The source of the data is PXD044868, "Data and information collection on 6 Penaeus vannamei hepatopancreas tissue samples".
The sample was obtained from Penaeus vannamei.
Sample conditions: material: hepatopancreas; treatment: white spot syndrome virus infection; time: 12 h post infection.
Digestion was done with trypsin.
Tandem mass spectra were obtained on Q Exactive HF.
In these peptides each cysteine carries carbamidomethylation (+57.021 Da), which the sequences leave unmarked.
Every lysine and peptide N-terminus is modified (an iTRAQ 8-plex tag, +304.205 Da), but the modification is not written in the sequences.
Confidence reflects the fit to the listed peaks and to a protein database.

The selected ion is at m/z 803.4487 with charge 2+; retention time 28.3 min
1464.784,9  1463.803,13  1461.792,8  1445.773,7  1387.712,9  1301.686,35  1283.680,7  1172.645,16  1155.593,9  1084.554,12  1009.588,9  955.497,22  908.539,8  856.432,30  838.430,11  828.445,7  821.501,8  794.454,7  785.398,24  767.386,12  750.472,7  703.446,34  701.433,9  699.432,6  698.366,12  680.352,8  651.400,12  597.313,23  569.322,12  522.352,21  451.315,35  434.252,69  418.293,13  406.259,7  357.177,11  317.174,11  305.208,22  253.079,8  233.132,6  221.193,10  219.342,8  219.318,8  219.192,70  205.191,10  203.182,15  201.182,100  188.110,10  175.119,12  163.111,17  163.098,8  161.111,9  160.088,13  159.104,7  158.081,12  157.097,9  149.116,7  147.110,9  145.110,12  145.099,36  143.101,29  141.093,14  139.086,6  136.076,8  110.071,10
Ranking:
  EYTSAVEAK, 99%
Explained intensity: 37%
Source protein: Prohibitin (C7M84_020338, A0A423SCJ4)
Neutral mass: 1604.883 Da
Order taken from the database: none
Fragment assignments: 136.076 immonium Y, 406.259 a1+, 434.252 b1+, 451.315 y1+, 522.352 y2+, 569.322 a2+, 597.313 b2+, 651.400 y3+, 680.352 b3-H2O+, 698.366 b3+, 750.472 y4+, 767.386 b4-H2O+, 785.398 b4+, 794.454 precursor-H2O++, 821.501 y5+, 828.445 a5+, 838.430 b5-H2O+, 856.432 b5+, 908.539 y6+, 955.497 b6+, 1009.588 y7+, 1084.554 b7+, 1155.593 b8+, 1172.645 y8+